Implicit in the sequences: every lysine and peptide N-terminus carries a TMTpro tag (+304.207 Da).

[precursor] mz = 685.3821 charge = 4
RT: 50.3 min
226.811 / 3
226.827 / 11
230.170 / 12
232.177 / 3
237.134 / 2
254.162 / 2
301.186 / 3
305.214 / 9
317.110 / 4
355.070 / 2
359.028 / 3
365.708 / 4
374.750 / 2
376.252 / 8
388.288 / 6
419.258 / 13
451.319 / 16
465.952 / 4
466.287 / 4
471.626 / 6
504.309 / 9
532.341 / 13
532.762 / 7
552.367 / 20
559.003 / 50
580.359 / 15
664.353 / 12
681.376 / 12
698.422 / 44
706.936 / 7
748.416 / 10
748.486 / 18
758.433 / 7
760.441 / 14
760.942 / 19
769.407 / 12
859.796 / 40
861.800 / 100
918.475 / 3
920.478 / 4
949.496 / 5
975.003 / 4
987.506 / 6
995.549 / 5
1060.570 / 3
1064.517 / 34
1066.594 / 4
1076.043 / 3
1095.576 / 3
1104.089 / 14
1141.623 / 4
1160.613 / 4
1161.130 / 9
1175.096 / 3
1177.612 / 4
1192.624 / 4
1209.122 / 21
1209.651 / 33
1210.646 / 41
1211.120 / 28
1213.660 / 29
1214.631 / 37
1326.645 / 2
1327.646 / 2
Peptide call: NLSESNDYVPRPASRPVTK - 0.99
Calculated monoisotopic mass: 2737.5008 Da
Explained intensity: 37%
Neutral mass: 2737.499 Da
Residues the ladder does not order: S5-N6, Y8-V9, P10-R11, P12-R15, P16-V17
Peak assignments: 305.214 intact tag, 317.110 SND internal, 374.750 y4^2+, 419.258 b1, 451.319 y1, 471.626 y10^3+, 532.341 b2, 552.367 y2, 559.003 y12^3+, 580.359 y8^2+, 664.353 b15^3+, 698.422 y10-NH3^2+, 706.936 y10^2+, 748.416 b4, 748.486 y4, 949.496 b6, 987.506 b15-NH3^2+, 1060.570 y16^2+, 1064.517 b7, 1095.576 y17-NH3^2+, 1104.089 y17^2+, 1326.645 b9, 1327.646 b9 isotope

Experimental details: Protease for the digest: trypsin. The measurements were made on Orbitrap Fusion Lumos.